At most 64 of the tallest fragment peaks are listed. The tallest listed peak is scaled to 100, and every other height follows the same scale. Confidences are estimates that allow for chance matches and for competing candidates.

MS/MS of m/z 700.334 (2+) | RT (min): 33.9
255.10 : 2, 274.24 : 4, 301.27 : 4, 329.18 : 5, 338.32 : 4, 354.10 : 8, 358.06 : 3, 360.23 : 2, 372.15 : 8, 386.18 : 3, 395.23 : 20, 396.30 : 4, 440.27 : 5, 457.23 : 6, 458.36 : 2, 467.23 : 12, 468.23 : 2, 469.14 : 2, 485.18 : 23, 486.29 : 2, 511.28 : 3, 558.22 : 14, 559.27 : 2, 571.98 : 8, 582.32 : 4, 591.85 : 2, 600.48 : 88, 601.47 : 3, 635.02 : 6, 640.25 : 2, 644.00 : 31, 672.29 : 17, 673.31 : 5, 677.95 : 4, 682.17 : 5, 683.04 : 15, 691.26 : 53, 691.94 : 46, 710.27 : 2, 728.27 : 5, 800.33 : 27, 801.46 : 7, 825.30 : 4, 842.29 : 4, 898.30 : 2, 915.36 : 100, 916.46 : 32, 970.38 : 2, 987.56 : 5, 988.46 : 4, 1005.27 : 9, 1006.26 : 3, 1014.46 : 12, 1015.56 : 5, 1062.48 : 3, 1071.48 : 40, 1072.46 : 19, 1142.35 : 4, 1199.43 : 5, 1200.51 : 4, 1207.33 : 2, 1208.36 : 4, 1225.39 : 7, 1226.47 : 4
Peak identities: 395.23 = y3 | 558.22 = y4 | 672.29 = y5 | 800.33 = y6 | 915.36 = y7 | 1014.46 = y8 | 1071.48 = y9 | 1199.43 = y11 | 600.48 = y11²⁺ | 644.00 = y12²⁺ | 329.18 = b4 | 386.18 = b5 | 485.18 = b6 | 728.27 = b8 | 842.29 = b9 | 1005.27 = b10 | 1062.48 = b11 | 1225.39 = b12 | 898.30 = y7-NH3 | 467.23 = b6-H2O | 582.32 = b7-H2O | 710.27 = b8-H2O | 825.30 = b9-NH3 | 987.56 = b10-H2O | 457.23 = a6 | 691.26 = precursor-H2O²⁺ | 396.30 = y3 iso1 | 486.29 = b6 iso1 | 559.27 = y4 iso1 | 673.31 = y5 iso1 | 801.46 = y6 iso1 | 916.46 = y7 iso1 | 1006.26 = b10 iso1 | 1015.56 = y8 iso1 | 1072.46 = y9 iso1 | 1200.51 = y11 iso1 | 1226.47 = b12 iso1
Peptide call: ISGAGVDQNYGYR, probability 99%
Explained intensity: 79% | Cleavages seen: 11 of 12 | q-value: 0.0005 | Source protein: Putative aldouronate transport system substrate-binding protein (SAMN02745229_03075, A0A1M6B2Y1) | Location: 254-266 | Organism: Butyrivibrio fibrisolvens

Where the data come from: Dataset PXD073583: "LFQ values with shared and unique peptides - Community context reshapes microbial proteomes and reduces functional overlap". Cell pellets sonicated, proteins separated by SDS-PAGE with in-gel digestion, or S-Trap plus basic pH reversed-phase fractionation for pairwise pellets; supernatants enriched with StrataClean beads then gel. C18 nanoLC, CID data-dependent MS/MS on LTQ Orbitrap, Velos Pro or Elite. Conditions of this sample: medium: YCFA medium. Digest: trypsin. Ions fragmented via CID. Low-resolution MS/MS; allow 0.5 m/z on fragment masses.